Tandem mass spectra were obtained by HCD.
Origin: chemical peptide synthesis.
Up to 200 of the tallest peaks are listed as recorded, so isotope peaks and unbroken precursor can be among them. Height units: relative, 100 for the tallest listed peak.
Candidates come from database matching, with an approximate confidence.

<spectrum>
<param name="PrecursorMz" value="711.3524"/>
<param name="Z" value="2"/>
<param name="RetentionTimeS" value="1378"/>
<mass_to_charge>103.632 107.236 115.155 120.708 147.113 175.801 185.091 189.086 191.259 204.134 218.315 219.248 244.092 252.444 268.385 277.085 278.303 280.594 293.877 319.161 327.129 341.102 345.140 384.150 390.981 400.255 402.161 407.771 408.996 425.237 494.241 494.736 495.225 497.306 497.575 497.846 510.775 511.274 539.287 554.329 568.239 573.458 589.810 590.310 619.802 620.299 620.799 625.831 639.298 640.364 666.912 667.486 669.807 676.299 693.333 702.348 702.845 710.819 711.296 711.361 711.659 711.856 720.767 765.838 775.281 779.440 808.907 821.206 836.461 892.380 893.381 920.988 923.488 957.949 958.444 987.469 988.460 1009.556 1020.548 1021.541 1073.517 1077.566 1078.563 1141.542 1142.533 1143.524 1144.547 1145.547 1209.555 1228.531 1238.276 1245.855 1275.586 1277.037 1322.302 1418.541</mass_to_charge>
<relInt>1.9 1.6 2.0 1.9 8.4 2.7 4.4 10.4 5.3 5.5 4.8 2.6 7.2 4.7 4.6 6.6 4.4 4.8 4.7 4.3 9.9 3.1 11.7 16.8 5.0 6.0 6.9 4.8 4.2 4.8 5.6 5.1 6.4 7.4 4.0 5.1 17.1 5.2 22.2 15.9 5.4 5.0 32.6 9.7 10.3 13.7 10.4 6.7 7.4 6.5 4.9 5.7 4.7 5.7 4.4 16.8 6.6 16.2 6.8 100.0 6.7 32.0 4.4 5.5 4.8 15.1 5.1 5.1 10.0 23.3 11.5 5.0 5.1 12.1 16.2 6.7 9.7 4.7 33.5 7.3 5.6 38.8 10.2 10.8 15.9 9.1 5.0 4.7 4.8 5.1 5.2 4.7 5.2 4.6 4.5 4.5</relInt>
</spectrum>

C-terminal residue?
Lysine [K].

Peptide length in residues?
Its length is 16 residues.

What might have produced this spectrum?
DGATGPSGPQGPPGVK, probability 0.99

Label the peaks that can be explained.
1077.566 y12+, 1020.548 y11+, 589.810 y13++, 539.287 y12++, 510.775 y11++, 384.150 b5-H2O+, 702.348 precursor-H2O++, 554.329 y6+, 779.440 y8+, 345.140 b4+, 1078.563 y12+ 13C, 836.461 y9+, 327.129 b4-H2O+, 590.310 y13++ 13C, 147.113 y1+, 497.306 y5+, 244.092 b3+, 402.161 b5+, 702.845 precursor-H2O++ 13C, 400.255 y4+, 568.239 b7-H2O+, 1275.586 b15+, 511.274 y11++ 13C, 923.488 y10+, 185.091 PS internal

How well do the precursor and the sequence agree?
-3.1 ppm, based on a calculated m/z of 711.3546.

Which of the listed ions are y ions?
y1, y4, y5, y6, y8, y9, y10, y11, y12 and y13.

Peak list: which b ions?
b3, b4, b5 and b15.